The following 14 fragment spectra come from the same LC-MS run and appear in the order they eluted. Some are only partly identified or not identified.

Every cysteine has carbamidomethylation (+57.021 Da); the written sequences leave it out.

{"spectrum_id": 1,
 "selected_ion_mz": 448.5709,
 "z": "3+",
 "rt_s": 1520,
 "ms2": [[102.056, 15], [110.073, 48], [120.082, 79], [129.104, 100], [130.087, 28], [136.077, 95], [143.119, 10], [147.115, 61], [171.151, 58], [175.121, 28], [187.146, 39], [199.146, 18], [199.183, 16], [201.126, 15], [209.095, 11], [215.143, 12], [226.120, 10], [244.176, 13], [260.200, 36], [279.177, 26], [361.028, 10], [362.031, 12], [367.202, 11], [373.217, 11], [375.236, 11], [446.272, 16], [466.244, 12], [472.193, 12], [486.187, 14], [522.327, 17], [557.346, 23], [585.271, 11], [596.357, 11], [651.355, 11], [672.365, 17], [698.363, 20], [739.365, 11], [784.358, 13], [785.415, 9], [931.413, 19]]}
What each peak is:
m/z 147.115: y1
m/z 931.413: y8
m/z 199.146: b2
m/z 129.104: y1-H2O
m/z 130.087: y1-NH3
m/z 171.151: a2
m/z 110.073: H immonium
m/z 120.082: F immonium
ID: VVTIFGHDCAPK (0.40); or another sequence or form (0.60)

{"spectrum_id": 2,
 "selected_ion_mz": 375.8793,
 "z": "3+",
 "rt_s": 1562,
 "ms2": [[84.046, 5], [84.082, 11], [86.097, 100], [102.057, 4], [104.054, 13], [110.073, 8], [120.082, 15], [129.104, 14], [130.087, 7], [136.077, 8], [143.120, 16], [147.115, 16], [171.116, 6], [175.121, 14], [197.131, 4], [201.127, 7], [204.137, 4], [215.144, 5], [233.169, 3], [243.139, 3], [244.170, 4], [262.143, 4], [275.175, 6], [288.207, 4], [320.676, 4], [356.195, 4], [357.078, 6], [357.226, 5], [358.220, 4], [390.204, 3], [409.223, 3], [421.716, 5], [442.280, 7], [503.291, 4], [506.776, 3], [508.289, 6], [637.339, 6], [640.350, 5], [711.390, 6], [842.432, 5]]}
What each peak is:
m/z 147.115: y1
m/z 204.137: y2
m/z 275.175: y3
m/z 390.204: y4
m/z 503.291: y5
m/z 640.350: y6
m/z 320.676: y6++
m/z 711.390: y7
m/z 356.195: y7++
m/z 842.432: y8
m/z 421.716: y8++
m/z 506.776: y10++
m/z 171.116: b2
m/z 129.104: y1-H2O
m/z 130.087: y1-NH3
m/z 243.139: y5-H2O++
m/z 143.120: a2
m/z 84.082: K-NH3 immonium
m/z 86.097: L/I immonium
m/z 104.054: M immonium
m/z 110.073: H immonium
ID: IGIMAHIDAGK (0.99)
Mass error: +13.2 ppm
Protein match: Ribosome-releasing factor 2, mitochondrial (GFM2, Q969S9)
Order not shown by the fragments: none

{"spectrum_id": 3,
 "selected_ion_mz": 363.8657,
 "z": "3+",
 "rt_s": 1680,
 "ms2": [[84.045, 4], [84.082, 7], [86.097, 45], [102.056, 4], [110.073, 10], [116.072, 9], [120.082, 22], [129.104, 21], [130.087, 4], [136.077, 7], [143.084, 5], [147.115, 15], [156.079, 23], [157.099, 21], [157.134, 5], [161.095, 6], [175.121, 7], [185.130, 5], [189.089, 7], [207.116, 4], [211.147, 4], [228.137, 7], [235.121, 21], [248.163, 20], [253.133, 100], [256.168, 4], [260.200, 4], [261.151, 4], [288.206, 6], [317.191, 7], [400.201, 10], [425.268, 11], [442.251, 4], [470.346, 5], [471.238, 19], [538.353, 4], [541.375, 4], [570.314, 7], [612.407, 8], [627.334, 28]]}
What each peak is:
m/z 175.121: y1
m/z 288.206: y2
m/z 425.268: y3
m/z 538.353: y4
m/z 189.089: b2
m/z 442.251: y7-H2O++
m/z 161.095: a2
m/z 84.045: E-H2O immonium
m/z 86.097: L/I immonium
m/z 102.056: E immonium
m/z 110.073: H immonium
m/z 120.082: F immonium
ID: STESFLHLR (0.80); or another sequence or form (0.20)

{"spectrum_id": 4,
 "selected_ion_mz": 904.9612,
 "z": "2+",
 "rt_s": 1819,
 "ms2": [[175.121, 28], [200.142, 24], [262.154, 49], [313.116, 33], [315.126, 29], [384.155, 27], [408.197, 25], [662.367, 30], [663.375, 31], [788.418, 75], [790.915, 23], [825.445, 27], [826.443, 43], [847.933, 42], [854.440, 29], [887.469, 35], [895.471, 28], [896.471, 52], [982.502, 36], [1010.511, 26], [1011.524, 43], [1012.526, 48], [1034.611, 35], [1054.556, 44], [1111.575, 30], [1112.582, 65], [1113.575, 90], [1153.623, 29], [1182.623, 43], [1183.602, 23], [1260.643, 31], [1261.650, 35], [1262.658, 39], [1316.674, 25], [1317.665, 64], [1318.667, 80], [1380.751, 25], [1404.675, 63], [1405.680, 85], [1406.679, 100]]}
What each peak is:
m/z 854.440: y7
m/z 1054.556: y9
m/z 1153.623: y10
m/z 662.367: y12++
m/z 1380.751: y13
m/z 847.933: y16++
ID: GGPGCGGLVTVAHNAWQK (0.85); or another sequence or form (0.15)
Mass error: +16.1 ppm
Protein match: Laminin subunit beta-1 (LAMB1, P07942)
Order not shown by the fragments: P3-C5, G7-L8, T10-V11, A12-K18

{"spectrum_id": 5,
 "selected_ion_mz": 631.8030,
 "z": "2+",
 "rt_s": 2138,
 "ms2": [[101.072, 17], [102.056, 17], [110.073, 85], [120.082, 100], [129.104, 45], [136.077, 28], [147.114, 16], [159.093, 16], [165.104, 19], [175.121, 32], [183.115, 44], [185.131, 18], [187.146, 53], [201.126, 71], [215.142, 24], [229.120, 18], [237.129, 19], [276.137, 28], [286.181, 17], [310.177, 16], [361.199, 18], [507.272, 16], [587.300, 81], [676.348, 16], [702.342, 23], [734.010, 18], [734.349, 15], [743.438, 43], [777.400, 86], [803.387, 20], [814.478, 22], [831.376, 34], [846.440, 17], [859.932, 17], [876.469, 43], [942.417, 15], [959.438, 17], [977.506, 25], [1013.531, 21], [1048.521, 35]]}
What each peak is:
m/z 175.121: y1
m/z 361.199: y2
m/z 587.300: y4
m/z 702.342: y5
m/z 831.376: y6
m/z 959.438: y7
m/z 942.417: y7-NH3
m/z 129.104: a2
m/z 101.072: Q immonium
m/z 102.056: E immonium
m/z 120.082: F immonium
m/z 159.093: W immonium
ID: GVFQEDPEWR (0.99)
Mass error: +14.8 ppm
Protein match: Endoplasmic reticulum aminopeptidase 2 (ERAP2, Q6P179)
Order not shown by the fragments: G1-F3, P7-E8

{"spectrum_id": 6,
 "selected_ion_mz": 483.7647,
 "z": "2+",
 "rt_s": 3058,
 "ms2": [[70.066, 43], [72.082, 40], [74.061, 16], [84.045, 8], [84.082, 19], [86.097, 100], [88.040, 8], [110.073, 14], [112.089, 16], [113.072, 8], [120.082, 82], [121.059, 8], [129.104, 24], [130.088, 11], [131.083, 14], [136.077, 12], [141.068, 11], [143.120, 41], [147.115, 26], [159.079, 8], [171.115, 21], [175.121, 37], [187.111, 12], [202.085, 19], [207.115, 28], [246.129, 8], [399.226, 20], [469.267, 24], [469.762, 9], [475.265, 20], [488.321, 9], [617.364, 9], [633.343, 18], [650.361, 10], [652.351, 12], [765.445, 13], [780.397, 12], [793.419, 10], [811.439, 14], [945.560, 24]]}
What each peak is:
m/z 147.115: y1
m/z 652.351: y6
m/z 765.445: y7
m/z 202.085: b2
m/z 129.104: y1-H2O
m/z 130.088: y1-NH3
m/z 84.082: K-NH3 immonium
m/z 86.097: L/I immonium
m/z 120.082: F immonium
ID: SNLGMFGIK (0.45); or another sequence or form (0.55)

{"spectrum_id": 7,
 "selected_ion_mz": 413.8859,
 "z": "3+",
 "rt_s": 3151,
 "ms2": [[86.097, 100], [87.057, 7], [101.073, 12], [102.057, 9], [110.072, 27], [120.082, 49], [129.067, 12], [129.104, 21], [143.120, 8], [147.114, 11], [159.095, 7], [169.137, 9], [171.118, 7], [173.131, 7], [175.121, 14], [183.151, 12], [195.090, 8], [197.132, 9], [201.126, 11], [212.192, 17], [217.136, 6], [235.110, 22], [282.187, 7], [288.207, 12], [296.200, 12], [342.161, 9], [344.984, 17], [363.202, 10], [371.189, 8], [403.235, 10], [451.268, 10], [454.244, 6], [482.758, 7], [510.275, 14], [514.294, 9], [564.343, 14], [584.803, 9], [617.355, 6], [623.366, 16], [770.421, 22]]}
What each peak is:
m/z 175.121: y1
m/z 363.202: y3
m/z 510.275: y4
m/z 623.366: y5
m/z 770.421: y6
m/z 454.244: y7++
m/z 482.758: y8++
m/z 584.803: y10++
m/z 129.067: b2
m/z 101.073: a2
m/z 195.090: internal-GH
m/z 342.161: internal-FGH
m/z 86.097: L/I immonium
m/z 110.072: H immonium
m/z 120.082: F immonium
ID: AGFGHFLFTSR (0.99)
Mass error: +13.1 ppm
Protein match: Cytochrome c oxidase assembly protein COX20, mitochondrial (COX20, Q5RI15)
Order not shown by the fragments: T9-S10

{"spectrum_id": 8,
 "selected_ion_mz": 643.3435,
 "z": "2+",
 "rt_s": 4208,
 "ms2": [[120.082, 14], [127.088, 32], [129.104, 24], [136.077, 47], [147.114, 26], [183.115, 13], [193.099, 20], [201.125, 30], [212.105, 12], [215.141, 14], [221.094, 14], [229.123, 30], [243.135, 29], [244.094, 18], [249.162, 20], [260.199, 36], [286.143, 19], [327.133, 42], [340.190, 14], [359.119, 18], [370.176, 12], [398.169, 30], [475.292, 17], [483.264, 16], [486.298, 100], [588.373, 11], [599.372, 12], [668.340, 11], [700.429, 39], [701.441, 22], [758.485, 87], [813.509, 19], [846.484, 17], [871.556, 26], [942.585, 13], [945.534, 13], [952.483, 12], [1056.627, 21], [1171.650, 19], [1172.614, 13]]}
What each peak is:
m/z 147.114: y1
m/z 952.483: y8
m/z 221.094: b2
m/z 129.104: y1-H2O
m/z 193.099: a2
m/z 136.077: Y immonium
ID: GYLNYMVQLGK (0.40); or another sequence or form (0.60)

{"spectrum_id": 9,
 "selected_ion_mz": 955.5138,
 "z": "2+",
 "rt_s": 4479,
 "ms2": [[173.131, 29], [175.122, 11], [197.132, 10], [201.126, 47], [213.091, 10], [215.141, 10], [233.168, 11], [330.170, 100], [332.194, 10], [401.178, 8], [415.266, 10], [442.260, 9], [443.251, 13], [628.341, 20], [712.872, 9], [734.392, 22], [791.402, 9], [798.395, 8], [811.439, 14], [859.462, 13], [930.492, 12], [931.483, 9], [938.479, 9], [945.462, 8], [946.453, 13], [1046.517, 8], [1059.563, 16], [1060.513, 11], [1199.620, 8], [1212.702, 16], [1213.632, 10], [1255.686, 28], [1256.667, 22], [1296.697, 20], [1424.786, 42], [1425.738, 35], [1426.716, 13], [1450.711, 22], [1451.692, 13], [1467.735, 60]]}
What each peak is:
m/z 175.122: y1
m/z 859.462: y7
m/z 930.492: y8
m/z 1059.563: y9
m/z 1255.686: y11
m/z 628.341: y11++
m/z 1467.735: y13
m/z 734.392: y13++
m/z 201.126: b2
m/z 330.170: b3
m/z 443.251: b4
m/z 1450.711: y13-NH3
m/z 173.131: a2
m/z 197.132: internal-PV
m/z 213.091: internal-PD
ID: TVEIPDPVEAGEEVK(+43.01)VR (0.80); or another sequence or form (0.20)

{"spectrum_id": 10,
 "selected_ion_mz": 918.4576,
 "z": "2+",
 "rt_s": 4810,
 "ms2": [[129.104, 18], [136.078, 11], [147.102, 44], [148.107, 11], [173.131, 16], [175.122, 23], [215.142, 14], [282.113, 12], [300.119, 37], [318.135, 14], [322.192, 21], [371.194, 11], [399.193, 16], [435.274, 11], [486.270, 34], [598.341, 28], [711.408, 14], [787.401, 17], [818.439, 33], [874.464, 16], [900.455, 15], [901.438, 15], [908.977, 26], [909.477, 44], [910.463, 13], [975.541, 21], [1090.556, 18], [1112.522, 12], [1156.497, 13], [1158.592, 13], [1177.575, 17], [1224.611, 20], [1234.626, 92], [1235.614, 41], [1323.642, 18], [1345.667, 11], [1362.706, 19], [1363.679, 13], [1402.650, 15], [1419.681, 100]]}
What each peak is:
m/z 175.122: y1
m/z 322.192: y2
m/z 435.274: y3
m/z 598.341: y4
m/z 711.408: y5
m/z 975.541: y7
m/z 1090.556: y8
m/z 1177.575: y9
m/z 1234.626: y10
m/z 1362.706: y11
m/z 1419.681: y12
m/z 318.135: b3
m/z 1345.667: y11-NH3
m/z 1402.650: y12-NH3
m/z 300.119: b3-H2O
m/z 399.193: b4-H2O
m/z 136.078: Y immonium
ID: ESTVGQGSDTYIYIFR (0.99)
Mass error: +14.6 ppm
Protein match: Cation-dependent mannose-6-phosphate receptor (M6PR, P20645)
Order not shown by the fragments: E1-T3, T10-Y11

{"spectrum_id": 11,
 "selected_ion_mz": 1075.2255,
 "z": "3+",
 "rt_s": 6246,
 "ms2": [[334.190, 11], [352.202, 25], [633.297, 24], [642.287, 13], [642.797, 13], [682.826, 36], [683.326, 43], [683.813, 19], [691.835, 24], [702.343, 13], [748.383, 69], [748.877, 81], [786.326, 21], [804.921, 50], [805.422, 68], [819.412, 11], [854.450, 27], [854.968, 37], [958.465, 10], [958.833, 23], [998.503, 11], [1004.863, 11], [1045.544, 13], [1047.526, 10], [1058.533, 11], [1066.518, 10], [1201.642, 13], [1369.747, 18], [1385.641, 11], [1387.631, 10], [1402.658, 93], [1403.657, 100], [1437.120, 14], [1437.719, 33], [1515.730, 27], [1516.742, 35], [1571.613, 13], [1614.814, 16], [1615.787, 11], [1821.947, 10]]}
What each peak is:
m/z 1403.657: y12
m/z 702.343: y12++
m/z 1516.742: y13
m/z 1615.787: y14
m/z 642.287: b14++
m/z 691.835: b15++
m/z 748.383: b16++
m/z 804.921: b17++
m/z 854.450: b18++
m/z 1385.641: y12-H2O
m/z 633.297: b14-H2O++
m/z 682.826: b15-H2O++
m/z 683.326: b15-H2O++ isotope
m/z 805.422: b17++ isotope
ID: HYASHTGGAVGASSVLLVLPEELDTETINN(+0.98)K (0.15); or HYASHTGGAVGASSVLLVLPEELDTETIN(+0.98)NK (0.10); or another sequence or form (0.75)

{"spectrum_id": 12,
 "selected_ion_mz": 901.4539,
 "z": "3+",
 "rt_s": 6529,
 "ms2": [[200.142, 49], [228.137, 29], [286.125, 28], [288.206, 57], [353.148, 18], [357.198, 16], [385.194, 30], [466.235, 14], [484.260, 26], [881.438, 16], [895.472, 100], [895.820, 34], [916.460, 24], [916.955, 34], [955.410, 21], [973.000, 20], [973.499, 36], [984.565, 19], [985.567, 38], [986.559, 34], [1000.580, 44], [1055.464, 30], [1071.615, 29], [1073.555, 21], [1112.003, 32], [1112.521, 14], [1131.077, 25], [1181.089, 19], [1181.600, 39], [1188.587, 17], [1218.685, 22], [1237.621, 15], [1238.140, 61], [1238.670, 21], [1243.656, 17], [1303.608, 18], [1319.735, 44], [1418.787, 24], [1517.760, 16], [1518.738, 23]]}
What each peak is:
m/z 1131.077: y21++
m/z 385.194: b8++
m/z 1517.760: b15
m/z 916.460: b18++
m/z 916.955: b18++ isotope
ID: CLAPGGGRVQEVPVPNEACAYLFTP (0.50); or another sequence or form (0.50)

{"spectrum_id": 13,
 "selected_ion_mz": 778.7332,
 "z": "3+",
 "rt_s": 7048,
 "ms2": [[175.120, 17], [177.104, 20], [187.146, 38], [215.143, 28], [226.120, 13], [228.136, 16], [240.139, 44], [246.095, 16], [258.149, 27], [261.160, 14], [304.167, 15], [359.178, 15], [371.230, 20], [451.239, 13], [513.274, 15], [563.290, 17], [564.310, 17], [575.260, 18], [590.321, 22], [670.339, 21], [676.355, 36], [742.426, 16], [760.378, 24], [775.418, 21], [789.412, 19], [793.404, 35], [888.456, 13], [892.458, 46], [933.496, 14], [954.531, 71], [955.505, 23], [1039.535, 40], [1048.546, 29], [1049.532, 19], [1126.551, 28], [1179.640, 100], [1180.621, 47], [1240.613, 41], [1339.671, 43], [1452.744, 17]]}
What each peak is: none made
ID: no confident match

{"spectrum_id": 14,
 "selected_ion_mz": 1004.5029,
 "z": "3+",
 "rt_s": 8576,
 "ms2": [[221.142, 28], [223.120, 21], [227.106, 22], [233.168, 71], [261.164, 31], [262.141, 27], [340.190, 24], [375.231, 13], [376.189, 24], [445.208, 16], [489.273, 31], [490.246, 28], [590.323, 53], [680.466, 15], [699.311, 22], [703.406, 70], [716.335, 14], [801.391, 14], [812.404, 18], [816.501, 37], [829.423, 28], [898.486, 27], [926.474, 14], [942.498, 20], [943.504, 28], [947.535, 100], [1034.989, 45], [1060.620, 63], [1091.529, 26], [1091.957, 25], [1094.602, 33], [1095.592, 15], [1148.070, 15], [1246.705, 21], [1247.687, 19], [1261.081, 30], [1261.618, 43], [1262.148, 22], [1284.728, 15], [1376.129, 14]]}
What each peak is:
m/z 1091.529: y18++
m/z 1148.070: y19++
m/z 716.335: b6
m/z 829.423: b7
m/z 1376.129: b23++
ID: AICIEEIGIWMKMYSDAFLNDSYLK selected as M+1 (0.40); or another sequence or form (0.60)

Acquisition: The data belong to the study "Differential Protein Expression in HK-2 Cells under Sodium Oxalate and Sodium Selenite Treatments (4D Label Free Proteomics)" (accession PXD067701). Derived from Homo sapiens. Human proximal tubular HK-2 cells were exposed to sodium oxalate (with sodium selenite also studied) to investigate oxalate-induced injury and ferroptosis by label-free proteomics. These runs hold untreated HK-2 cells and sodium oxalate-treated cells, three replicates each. The peptides result from digestion with trypsin. The fragmentation method was HCD, and the measurements were made on Q Exactive.